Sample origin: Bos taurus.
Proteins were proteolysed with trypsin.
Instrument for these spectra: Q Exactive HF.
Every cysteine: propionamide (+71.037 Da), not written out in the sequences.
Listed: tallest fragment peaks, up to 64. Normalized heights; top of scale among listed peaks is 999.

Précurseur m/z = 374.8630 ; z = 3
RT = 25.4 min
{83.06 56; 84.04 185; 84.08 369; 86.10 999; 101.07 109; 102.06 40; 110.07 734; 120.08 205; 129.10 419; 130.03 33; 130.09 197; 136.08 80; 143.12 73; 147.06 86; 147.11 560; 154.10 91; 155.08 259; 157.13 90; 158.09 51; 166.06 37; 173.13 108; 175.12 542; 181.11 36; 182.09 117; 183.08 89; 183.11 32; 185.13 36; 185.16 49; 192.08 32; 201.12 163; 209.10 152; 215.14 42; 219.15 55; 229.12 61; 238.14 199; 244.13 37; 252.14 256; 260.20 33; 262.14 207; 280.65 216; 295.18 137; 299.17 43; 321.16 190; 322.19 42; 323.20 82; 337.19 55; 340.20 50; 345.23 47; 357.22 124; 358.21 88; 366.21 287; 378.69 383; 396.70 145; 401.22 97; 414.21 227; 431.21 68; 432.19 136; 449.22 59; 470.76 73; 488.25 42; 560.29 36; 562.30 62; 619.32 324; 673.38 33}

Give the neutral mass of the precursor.
The m/z less the proton mass (1.00728), all multiplied by 3, is 1121.567 Da.

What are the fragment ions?
* 147.11 = y1 +K
* 321.16 = y2 +C
* 449.22 = y3 +Q
* 562.30 = y4 +L
* 619.32 = y5 +G
* 378.69 = y6^2 +H
* 414.21 = y7^2 +A
* 470.76 = y8^2 +L
* 183.08 = b2 +(pyro)-QA
* 129.10 = y1-H2O
* 130.09 = y1-NH3
* 431.21 = y3-H2O
* 432.19 = y3-NH3
* 84.04 = a1
* 155.08 = a2
* 157.13 = int. AL-CO
* 181.11 = int. AH-CO
* 185.13 = int. AL
* 209.10 = int. AH
* 299.17 = int. GLQ
* 322.19 = int. LAH
* 84.08 = Imm-K-NH3
* 86.10 = Imm-L/I
* 101.07 = Imm-Q
* 110.07 = Imm-H

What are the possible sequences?
(pyro)-QALAHGLQCK
Confidence in the match: 99%
Close rivals: -

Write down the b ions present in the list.
b2.

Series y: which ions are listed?
y1, y2, y3, y4, y5, y6, y7 and y8.

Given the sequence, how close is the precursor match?
The calculated m/z is 374.8623, so the error is +1.8 ppm.